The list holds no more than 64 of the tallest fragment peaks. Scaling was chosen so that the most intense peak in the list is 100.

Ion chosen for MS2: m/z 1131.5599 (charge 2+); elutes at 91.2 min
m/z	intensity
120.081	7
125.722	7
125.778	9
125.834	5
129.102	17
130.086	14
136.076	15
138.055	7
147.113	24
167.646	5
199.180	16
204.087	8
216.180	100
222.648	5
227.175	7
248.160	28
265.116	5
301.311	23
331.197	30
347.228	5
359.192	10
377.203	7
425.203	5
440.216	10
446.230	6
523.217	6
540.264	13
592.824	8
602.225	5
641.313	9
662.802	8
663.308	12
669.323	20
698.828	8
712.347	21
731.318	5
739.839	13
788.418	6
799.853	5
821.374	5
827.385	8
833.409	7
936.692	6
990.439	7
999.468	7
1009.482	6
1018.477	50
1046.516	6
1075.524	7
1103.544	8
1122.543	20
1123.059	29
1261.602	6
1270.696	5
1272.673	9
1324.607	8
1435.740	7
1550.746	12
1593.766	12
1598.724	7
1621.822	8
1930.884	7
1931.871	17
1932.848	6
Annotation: y1 147.113 | y2 248.160 | y3 377.203 | y4 540.264 | y5 641.313 | y6 712.347 | y7 827.385 | y8 990.439 | y11^2 669.323 | y17^2 1018.477 | b2 227.175 | b11 1272.673 | b12 1435.740 | b13 1550.746 | b14 1621.822 | y1-18 129.102 | y1-17 130.086 | y3-18 359.192 | y17-18^2 1009.482 | b17-17^2 999.468 | a2 199.180 | p-18^2 1122.543 | p-17^2 1123.059 | internal TY 265.116 | internal PLND 440.216 | imm Y 136.076
Candidate sequences: {"LLPLNDCRYALYDATYETK": "high"}
Calculated monoisotopic mass: 2261.1038 Da
Error: +0.6 ppm
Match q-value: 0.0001
Protein match: Cofilin-2 (Cfl2, P45591)
Residues: 74-92
Protein's organism: Mus musculus
Measured neutral mass: 2261.105 Da

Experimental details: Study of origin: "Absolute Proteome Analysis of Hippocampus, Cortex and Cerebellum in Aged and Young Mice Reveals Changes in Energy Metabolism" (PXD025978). This sample is of Mus musculus origin. Experimental condition: strain: C57BL/10J; extract: SDS lysate, MED FASP LysC and trypsin digest. The peptides come from proteins digested with trypsin. These are HCD spectra acquired on Q Exactive HF.